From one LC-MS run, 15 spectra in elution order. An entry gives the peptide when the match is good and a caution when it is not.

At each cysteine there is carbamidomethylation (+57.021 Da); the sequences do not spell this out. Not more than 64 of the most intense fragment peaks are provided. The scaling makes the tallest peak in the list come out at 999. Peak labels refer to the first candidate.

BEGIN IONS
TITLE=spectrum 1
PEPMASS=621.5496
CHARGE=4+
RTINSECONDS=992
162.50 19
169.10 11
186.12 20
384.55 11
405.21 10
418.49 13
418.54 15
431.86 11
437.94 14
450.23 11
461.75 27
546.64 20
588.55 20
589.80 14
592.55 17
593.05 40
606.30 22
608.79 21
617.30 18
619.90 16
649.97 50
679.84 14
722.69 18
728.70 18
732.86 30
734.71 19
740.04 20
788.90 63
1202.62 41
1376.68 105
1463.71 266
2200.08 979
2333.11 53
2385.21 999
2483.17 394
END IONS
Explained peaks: 450.23 = y4 | 1202.62 = y10 | 1376.68 = y12 | 1463.71 = y13 | 788.90 = y14^2+ | 186.12 = b2 | 679.84 = y12-H2O^2+ | 2200.08 = y20-H3PO4 | 169.10 = b2-NH3 | 405.21 = b8-H3PO4^2+ | 461.75 = b9-H3PO4^2+ | 617.30 = parent-NH3^4+ | 2483.17 = parent
Matches: {"GKGS[Phospho]FRGHLSSSPQRPHHSSTR": "90%"}
PTMs: phosphorylation on S4 | Formula: C100H160N39O34P | Matched intensity: 57% | From protein: Myelin basic protein (mbpa, A0A6P6RKG4) | Location: 39-60 | Measured neutral mass: 2482.169 Da

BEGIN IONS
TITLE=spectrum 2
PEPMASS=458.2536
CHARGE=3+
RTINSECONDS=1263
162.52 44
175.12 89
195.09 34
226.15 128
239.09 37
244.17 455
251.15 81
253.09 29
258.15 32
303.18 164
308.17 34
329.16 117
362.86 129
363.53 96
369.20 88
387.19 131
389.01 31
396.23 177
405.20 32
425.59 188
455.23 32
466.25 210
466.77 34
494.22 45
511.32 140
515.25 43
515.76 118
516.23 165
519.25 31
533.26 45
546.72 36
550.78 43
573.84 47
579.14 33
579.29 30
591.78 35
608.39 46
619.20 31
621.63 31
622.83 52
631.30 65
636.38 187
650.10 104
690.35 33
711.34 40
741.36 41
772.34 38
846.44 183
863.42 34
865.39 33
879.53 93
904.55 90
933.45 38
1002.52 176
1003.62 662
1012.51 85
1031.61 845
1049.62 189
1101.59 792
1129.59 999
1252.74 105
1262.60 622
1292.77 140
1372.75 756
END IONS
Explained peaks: 244.17 = y2 | 879.53 = y8 | 494.22 = b4 | 846.44 = b7 | 933.45 = b8 | 515.76 = b9^2+ | 1129.59 = b10 | 226.15 = y2-H2O | 515.25 = y9-NH3^2+ | 396.23 = b4-H3PO4 | 239.09 = b4-NH3^2+ | 1012.51 = b9-H2O | 466.77 = b9-H3PO4^2+ | 1031.61 = b10-H3PO4 | 1101.59 = a10 | 425.59 = parent-H3PO4^3+ | 1372.75 = parent | 636.38 = internal-PVRSPV
Matches: {"GLRS[Phospho]PVRSPVPK": "90%"}
PTMs: phosphorylation on S4 | Formula: C57H102N19O18P | Matched intensity: 54% | From protein: PDZ and LIM domain protein 4 (pdlim4, A0A6P6IY72) | Location: 257-268 | Measured neutral mass: 1371.739 Da

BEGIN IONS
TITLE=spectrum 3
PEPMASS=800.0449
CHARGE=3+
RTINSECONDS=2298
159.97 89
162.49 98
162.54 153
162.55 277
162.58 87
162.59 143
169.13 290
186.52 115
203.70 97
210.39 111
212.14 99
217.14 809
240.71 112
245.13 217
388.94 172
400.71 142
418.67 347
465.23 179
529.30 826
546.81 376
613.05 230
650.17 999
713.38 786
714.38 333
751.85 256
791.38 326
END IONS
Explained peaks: 529.30 = y5 | 713.38 = y7 | 245.13 = b2 | 217.14 = a2
Matches: {"IMSSTQDKTQTSPIS[Phospho]PSPPTSK": "25%", "IMSSTQDKTQTS[Phospho]PISPSPPTSK": "20%", "IMSSTQDKTQT[Phospho]SPISPSPPTSK": "5%"}
Localization is not certain.
Measured neutral mass: 2397.113 Da

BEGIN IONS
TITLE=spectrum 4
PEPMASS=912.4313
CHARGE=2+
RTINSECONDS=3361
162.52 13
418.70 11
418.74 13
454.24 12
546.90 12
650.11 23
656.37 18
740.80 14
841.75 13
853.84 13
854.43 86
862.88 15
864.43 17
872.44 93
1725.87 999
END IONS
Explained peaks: 656.37 = y6 | 872.44 = y8 | 454.24 = b4-H3PO4 | 854.43 = b8-H3PO4
Matches: {"RLS[Phospho]DTALDSEPSTPVR": "35%", "RLSDTALDS[Phospho]EPSTPVR": "15%", "RLSDT[Phospho]ALDSEPSTPVR": "5%"}
Localization is not certain.
Measured neutral mass: 1822.848 Da

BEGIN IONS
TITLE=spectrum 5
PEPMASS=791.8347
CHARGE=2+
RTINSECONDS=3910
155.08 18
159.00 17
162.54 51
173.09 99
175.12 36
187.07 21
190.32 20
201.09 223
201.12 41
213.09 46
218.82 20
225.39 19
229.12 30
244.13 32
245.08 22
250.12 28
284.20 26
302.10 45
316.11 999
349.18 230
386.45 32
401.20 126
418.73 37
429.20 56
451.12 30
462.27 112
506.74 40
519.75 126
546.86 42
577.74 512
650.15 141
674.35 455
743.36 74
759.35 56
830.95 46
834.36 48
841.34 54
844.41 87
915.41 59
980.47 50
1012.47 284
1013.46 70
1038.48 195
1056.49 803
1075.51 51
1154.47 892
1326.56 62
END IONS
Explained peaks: 175.12 = y1 | 349.18 = y3 | 462.27 = y4 | 674.35 = y6 | 841.34 = y7 | 1154.47 = y10 | 577.74 = y10^2+ | 201.09 = b2 | 316.11 = b3 | 429.20 = b4 | 743.36 = y7-H3PO4 | 844.41 = y8-H3PO4 | 1056.49 = y10-H3PO4 | 173.09 = a2 | 401.20 = a4 | 201.12 = internal-IS | 213.09 = internal-PD | 229.12 = internal-DL | 245.08 = internal-ED
Matches: {"AEDLPDTS[Phospho]PDISSR": "99%"}
PTMs: phosphorylation on S8 | Formula: C61H100N17O30P | Matched intensity: 75% | Measured neutral mass: 1581.655 Da

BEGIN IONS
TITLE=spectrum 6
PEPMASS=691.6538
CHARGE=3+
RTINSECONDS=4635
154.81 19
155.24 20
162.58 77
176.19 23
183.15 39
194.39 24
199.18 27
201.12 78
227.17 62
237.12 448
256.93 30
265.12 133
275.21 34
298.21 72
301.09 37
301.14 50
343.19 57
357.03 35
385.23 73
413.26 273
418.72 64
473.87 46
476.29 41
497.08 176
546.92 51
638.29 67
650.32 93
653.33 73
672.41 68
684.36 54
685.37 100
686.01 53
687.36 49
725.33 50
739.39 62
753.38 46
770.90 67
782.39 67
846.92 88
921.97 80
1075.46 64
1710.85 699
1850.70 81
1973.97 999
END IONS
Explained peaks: 275.21 = y2 | 672.41 = y7 | 385.23 = y8^2+ | 265.12 = b2 | 476.29 = y10-H3PO4^2+ | 782.39 = y15-H3PO4^2+ | 1710.85 = y16-H3PO4 | 237.12 = a2
Matches: {"TYFSHWSDLS[Phospho]PGSGPVKK": "85%"}
PTMs: phosphorylation on S10 | Formula: C92H134N23O30P | Matched intensity: 32% | Measured neutral mass: 2071.940 Da

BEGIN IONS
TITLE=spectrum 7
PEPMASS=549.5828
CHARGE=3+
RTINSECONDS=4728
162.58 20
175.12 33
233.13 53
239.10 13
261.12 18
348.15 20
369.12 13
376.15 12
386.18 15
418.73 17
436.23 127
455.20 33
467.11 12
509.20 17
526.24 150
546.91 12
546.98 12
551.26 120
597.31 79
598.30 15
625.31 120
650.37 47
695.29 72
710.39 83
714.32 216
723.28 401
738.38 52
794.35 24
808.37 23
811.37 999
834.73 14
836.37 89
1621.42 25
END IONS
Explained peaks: 175.12 = y1 | 436.23 = y3 | 551.26 = y4 | 714.32 = y5 | 811.37 = y6 | 386.18 = b3 | 723.28 = b6 | 836.37 = b7 | 794.35 = y6-NH3 | 455.20 = b4-H3PO4 | 526.24 = b5-H3PO4 | 625.31 = b6-H3PO4 | 738.38 = b7-H3PO4 | 695.29 = a6 | 808.37 = a7 | 233.13 = internal-PY-CO | 261.12 = internal-PY | 376.15 = internal-PYD
Matches: {"NRDS[Phospho]AVIPYDFNR": "99%"}
PTMs: phosphorylation on S4 | Formula: C68H104N21O25P | Matched intensity: 87% | From protein: Receptor-type tyrosine-protein phosphatase C (ptprc, A0A6P6M5H2) | Location: 1061-1073 | Measured neutral mass: 1645.727 Da

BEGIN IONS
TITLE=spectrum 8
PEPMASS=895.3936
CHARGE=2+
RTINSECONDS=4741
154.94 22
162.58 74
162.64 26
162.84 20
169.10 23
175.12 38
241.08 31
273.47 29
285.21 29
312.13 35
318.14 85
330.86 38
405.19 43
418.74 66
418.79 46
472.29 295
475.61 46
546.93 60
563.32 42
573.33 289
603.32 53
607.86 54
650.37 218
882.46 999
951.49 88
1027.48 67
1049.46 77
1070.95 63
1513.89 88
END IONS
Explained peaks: 175.12 = y1 | 472.29 = y4 | 573.33 = y5 | 882.46 = y8 | 1049.46 = y9 | 951.49 = y9-H3PO4 | 318.14 = b3-H2O
Matches: {"FSTYNQS[Phospho]PPDTPSLR": "90%"}
PTMs: phosphorylation on S7 | Formula: C75H113N20O29P | Matched intensity: 61% | Measured neutral mass: 1788.773 Da

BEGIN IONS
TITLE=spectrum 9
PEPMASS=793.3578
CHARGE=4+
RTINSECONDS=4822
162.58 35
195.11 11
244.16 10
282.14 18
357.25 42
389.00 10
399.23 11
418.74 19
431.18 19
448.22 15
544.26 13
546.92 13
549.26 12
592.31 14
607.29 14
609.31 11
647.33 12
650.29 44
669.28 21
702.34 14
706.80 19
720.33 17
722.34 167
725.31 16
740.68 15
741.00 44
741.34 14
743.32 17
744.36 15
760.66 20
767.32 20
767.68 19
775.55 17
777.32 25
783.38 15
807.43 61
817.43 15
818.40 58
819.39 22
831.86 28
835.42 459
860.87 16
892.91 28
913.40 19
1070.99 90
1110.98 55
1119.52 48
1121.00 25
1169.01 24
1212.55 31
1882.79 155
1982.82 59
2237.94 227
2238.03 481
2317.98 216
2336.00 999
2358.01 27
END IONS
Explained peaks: 357.25 = y3 | 448.22 = y8^2+ | 549.26 = y10^2+ | 706.80 = y13^2+ | 831.86 = y15^2+ | 913.40 = y16^2+ | 1882.79 = y17 | 2336.00 = y22 | 722.34 = b6 | 835.42 = b7 | 399.23 = y8-H3PO4^2+ | 892.91 = y17-H3PO4^2+ | 1070.99 = y21-H3PO4^2+ | 1110.98 = y21-H2O^2+ | 2238.03 = y22-H3PO4 | 2317.98 = y22-H2O | 1119.52 = y22-H3PO4^2+ | 818.40 = b7-NH3 | 807.43 = a7 | 195.11 = internal-PP | 282.14 = internal-PPS | 431.18 = internal-SDVE
Matches: {"KYSDVEIPPSATGYSYAEDSDSGARS[Phospho]PLK": "65%", "KYSDVEIPPSATGYSYAEDSDS[Phospho]GARSPLK": "20%"}
Localization is not certain.
From protein: Alpha-adducin (add1, A0A6P6IYB5) | Location: 405-433 | Measured neutral mass: 3169.402 Da

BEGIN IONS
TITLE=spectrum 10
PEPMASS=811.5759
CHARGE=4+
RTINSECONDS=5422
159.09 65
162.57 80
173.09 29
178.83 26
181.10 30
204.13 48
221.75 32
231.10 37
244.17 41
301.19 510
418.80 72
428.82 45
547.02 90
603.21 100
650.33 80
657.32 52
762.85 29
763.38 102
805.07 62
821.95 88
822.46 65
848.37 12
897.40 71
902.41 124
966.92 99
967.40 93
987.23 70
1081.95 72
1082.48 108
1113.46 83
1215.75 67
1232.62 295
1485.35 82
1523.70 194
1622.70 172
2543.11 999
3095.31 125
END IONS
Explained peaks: 204.13 = y2 | 301.19 = y3 | 902.41 = y16^2+ | 966.92 = y17^2+ | 1081.95 = y19^2+ | 2543.11 = y22 | 848.37 = y22^3+ | 603.21 = b6-H3PO4 | 231.10 = internal-TE | 159.09 = immonium W
Matches: {"GMS[Phospho]TDEPPWTEEGEESADHHYYNSIPGK": "35%", "GMST[Phospho]DEPPWTEEGEESADHHYYNSIPGK": "20%"}
Localization is not certain.
Measured neutral mass: 3242.274 Da

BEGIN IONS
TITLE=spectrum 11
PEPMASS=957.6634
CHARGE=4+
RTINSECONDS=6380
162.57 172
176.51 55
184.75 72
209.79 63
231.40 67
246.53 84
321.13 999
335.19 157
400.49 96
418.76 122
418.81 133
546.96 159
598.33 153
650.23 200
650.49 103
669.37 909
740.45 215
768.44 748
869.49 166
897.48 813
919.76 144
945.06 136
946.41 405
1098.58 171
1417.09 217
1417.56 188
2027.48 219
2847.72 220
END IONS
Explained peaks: 1417.56 = y22^2+ | 598.33 = b6 | 669.37 = b7 | 335.19 = b7^2+ | 768.44 = b8 | 897.48 = b9 | 1417.09 = y23-H3PO4^2+ | 740.45 = a8 | 869.49 = a9
Matches: {"RDVVAGAVEPTDEECEWQS[Phospho]DREEEDLAEDLQK": "45%", "RDVVAGAVEPT[Phospho]DEECEWQSDREEEDLAEDLQK": "15%"}
Localization is not certain.
Measured neutral mass: 3826.624 Da

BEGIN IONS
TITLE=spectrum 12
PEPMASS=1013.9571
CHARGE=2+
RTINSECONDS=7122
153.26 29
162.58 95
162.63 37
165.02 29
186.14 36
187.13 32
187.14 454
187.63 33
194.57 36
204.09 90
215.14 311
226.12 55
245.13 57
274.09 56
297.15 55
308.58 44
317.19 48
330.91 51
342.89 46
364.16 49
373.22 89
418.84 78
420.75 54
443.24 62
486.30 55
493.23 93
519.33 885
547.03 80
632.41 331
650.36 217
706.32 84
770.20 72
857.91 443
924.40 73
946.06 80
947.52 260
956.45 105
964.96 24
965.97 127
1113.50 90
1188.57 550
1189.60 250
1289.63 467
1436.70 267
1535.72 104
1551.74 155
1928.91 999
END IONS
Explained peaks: 519.33 = y4 | 632.41 = y5 | 947.52 = y8 | 215.14 = b2 | 493.23 = b4 | 1289.63 = y12-H3PO4 | 1436.70 = y13-H3PO4 | 1551.74 = y14-H3PO4 | 857.91 = y15-H3PO4^2+ | 187.14 = a2 | 964.96 = parent-H3PO4^2+ | 245.13 = internal-PF | 373.22 = internal-PFK
Matches: {"TLYDFTGS[Phospho]DAEDLPFKK": "98%"}
PTMs: phosphorylation on S8 | Formula: C89H132N19O33P | Matched intensity: 50% | Measured neutral mass: 2025.900 Da

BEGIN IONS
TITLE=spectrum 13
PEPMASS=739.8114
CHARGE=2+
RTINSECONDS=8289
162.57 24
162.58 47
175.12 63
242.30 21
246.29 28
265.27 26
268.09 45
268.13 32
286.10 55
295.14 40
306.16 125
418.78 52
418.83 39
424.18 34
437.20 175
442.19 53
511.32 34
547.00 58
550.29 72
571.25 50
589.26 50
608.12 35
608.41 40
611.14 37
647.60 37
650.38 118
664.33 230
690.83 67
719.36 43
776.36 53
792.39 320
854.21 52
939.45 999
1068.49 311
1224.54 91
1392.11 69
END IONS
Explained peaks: 175.12 = y1 | 306.16 = y2 | 437.20 = y3 | 550.29 = y4 | 664.33 = y5 | 792.39 = y6 | 939.45 = y7 | 1068.49 = y8 | 1224.54 = y10-H3PO4 | 442.19 = b5-H3PO4 | 589.26 = b6-H3PO4 | 690.83 = parent-H3PO4^2+
Matches: {"GVS[Phospho]SEFQNLMMR": "60%", "GVSS[Phospho]EFQNLMMR": "40%"}
Localization is not certain.
Measured neutral mass: 1477.608 Da

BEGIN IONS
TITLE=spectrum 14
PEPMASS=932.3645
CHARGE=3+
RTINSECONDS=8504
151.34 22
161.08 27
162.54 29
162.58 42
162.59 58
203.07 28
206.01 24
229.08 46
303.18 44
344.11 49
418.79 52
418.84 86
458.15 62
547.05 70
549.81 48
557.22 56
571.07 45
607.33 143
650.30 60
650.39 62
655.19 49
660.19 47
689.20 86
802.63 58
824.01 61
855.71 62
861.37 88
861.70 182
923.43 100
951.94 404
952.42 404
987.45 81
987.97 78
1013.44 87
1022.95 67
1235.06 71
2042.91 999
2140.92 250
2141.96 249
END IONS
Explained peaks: 303.18 = y2 | 549.81 = y8^2+ | 607.33 = y9^2+ | 229.08 = b2 | 344.11 = b3 | 458.15 = b4 | 557.22 = b5 | 923.43 = y15-H3PO4^2+ | 951.94 = y16-H3PO4^2+ | 987.45 = y17-H3PO4^2+
Matches: {"[Acetyl]-ADDNVS[Phospho]AGS[Phospho]GMEMDDRLFHLEQR": "90%"}
PTMs: acetylation on the N-terminus, phosphorylation on S6 and phosphorylation on S9 | Formula: C107H169N33O47P2S2 | Matched intensity: 23% | From protein: Echinoderm microtubule-associated protein-like 2 isoform X2 (LOC113058542, A0A6P6LFK0) | Location: 2-24 | Measured neutral mass: 2794.072 Da

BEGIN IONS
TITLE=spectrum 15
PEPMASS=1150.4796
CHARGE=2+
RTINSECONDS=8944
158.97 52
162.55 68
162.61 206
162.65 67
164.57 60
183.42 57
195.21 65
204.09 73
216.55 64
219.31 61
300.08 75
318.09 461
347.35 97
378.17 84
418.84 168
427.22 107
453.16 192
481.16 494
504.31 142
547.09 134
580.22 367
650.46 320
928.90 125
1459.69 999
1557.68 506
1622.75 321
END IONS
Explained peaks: 504.31 = y4 | 1557.68 = y13 | 318.09 = b3 | 481.16 = b4 | 580.22 = b5 | 1459.69 = y13-H3PO4 | 1622.75 = y14-H3PO4 | 300.08 = b3-H2O | 453.16 = a4 | 427.22 = internal-PSLE
Matches: {"DSDYVYPSLESEEDS[Phospho]PIFK": "80%", "DSDYVYPSLES[Phospho]EEDSPIFK": "10%"}
Localization is not certain.
Measured neutral mass: 2298.945 Da

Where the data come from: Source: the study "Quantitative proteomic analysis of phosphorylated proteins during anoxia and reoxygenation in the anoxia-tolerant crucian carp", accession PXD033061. Sample origin: Carassius carassius. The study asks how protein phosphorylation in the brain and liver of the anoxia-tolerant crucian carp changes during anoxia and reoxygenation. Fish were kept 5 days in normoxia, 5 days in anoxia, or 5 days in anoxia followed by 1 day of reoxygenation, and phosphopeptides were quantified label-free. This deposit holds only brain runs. The proteins had been digested by trypsin. Source instrument: Q Exactive.